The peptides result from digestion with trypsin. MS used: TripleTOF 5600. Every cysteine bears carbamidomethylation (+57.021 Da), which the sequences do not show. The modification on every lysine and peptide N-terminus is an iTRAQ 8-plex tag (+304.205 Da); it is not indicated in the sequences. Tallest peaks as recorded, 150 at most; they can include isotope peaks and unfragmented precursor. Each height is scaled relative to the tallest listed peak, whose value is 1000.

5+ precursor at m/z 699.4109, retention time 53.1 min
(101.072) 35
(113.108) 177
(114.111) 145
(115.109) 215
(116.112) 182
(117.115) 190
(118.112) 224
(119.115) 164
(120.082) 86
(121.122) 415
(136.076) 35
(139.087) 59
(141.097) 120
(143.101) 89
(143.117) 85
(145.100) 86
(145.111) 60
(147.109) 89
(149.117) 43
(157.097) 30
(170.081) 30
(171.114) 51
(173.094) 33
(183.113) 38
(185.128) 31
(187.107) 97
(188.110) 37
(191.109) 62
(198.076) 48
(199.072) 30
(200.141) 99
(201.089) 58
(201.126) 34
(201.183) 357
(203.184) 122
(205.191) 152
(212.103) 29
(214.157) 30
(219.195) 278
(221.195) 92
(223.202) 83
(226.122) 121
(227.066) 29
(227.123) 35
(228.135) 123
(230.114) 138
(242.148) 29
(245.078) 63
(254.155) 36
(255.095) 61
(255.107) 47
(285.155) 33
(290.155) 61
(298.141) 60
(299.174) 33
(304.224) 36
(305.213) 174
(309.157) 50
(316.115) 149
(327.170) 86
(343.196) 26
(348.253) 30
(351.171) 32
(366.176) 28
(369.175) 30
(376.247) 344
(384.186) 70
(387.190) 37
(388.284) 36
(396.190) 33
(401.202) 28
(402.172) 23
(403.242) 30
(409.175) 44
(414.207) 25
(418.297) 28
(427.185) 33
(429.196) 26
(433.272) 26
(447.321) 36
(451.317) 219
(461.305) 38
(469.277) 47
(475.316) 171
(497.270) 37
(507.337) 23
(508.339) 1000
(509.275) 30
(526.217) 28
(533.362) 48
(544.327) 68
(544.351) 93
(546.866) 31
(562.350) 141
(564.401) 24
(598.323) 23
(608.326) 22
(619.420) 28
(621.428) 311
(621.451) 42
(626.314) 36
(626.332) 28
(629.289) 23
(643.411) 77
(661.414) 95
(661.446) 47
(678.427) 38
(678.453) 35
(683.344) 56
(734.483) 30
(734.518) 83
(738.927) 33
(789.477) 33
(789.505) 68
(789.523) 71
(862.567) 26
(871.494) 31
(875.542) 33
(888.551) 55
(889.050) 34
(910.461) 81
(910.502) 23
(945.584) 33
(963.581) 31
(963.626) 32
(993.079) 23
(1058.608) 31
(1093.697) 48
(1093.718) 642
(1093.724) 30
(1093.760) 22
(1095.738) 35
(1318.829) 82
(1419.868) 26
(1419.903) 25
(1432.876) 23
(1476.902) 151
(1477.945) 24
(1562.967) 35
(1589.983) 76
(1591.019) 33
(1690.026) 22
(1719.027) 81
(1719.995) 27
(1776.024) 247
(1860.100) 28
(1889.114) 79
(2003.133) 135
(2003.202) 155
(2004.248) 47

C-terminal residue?
Lysine (K)

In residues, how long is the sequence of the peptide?
A total of 25 residues.

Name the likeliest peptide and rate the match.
{"AVSVKPQTGIEGLNIAEDVTQLIGK": "99%"}

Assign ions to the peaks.
  451.317 y1
  508.339 y2
  621.428 y3
  734.518 y4
  862.567 y5
  963.626 y6
  376.247 b1
  475.316 b2
  562.350 b3
  661.414 b4
  1093.718 b5
  1318.829 b7
  1419.868 b8
  1476.902 b9
  1589.983 b10
  1719.027 b11
  1776.024 b12
  1889.114 b13
  2003.202 b14
  945.584 y6-H2O
  643.411 b4-H2O
  993.079 b14-H2O^2+
  348.253 a1
  447.321 a2
  143.117 internal GI-CO
  171.114 internal GI
  173.094 internal AE-CO
  185.128 internal IA
  187.107 internal VS
  200.141 internal LN-CO
  201.089 internal AE
  212.103 internal QT-H2O
  214.157 internal QL-CO
  227.066 internal ED-H2O
  228.135 internal LN
  230.114 internal QT
  242.148 internal QL
  245.078 internal ED
  285.155 internal GLN
  299.174 internal NIA
  316.115 internal AED
  343.196 internal TQL
  384.186 internal PQTG
  401.202 internal TGIE
  429.196 internal IAED
  497.270 internal PQTGI
  626.314 internal PQTGIE
  101.072 imm. Q
  305.213 intact tag
  113.108 tag reporter
  114.111 tag reporter
  115.109 tag reporter
  116.112 tag reporter
  117.115 tag reporter
  118.112 tag reporter
  119.115 tag reporter
  121.122 tag reporter

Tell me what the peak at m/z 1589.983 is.
m/z: 1589.983 | Ion: b10 | Description: the first 10 residues (AVSVKPQTGI), charge 1+

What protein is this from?
Cysteine synthase (Ahy_B03g063103, A0A444ZW85), residues 61 to 85.